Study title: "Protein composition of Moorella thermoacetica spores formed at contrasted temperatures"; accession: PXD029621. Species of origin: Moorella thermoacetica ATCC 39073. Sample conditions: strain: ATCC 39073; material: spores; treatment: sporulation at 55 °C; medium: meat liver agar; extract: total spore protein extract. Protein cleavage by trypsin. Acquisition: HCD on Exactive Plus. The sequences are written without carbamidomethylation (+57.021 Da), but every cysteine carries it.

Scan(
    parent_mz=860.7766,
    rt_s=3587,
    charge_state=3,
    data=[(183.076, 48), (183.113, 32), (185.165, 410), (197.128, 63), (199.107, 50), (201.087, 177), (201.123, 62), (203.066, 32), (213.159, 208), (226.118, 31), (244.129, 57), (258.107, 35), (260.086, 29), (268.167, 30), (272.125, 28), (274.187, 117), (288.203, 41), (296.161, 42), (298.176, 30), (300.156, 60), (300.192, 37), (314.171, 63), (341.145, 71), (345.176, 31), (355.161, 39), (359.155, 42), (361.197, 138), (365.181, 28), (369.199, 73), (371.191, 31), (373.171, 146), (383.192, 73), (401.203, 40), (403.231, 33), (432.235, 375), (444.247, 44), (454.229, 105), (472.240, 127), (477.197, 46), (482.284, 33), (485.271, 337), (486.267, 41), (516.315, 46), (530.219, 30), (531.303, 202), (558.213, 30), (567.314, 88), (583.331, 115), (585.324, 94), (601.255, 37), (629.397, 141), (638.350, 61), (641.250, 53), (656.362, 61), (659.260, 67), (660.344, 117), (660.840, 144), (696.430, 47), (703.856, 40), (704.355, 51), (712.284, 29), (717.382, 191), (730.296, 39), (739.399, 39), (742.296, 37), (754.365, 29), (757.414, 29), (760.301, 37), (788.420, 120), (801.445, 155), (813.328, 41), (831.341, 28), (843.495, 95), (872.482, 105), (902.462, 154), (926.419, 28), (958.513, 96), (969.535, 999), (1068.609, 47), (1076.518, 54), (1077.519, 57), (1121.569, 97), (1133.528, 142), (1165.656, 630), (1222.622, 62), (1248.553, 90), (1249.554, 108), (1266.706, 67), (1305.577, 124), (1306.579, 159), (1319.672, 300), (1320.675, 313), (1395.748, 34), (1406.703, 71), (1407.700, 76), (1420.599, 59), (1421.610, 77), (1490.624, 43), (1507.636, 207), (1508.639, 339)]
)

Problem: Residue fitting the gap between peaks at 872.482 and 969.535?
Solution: The residue matching the gap of 97.053 is proline (P), residue mass 97.053.

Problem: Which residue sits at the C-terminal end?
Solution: R (arginine).

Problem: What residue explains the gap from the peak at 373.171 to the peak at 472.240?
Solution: The gap is 99.069, which matches valine (V), residue mass 99.068.

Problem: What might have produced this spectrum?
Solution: {"TAAEVLATDGGAQETPVPAGDIIEVR": "high, 99%"}

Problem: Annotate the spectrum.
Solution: b3-H2O (226.12), b3 (244.13), internal VPA (268.17), internal AAE (272.13), y2 (274.19), internal TPV (298.18), internal AEV (300.16), internal PAGD (341.15), a4 (345.18), b4-H2O (355.16), internal QET (359.16), internal AAEV (371.19), b4 (373.17), internal LATD (401.20), y3 (403.23), a5 (444.25), b5-H2O (454.23), b5 (472.24), y9++ (485.27), y4 (516.32), b6-H2O (567.31), y11++ (583.33), b6 (585.32), y5 (629.40), b7-H2O (638.35), b7 (656.36), b8-H2O (739.40), b8 (757.41), y7 (801.45), y8 (872.48), y9 (969.54), y10 (1068.61), y11 (1165.66), y12 (1266.71), y13 (1395.75)

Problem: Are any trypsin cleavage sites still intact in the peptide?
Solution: Missed cleavages: none.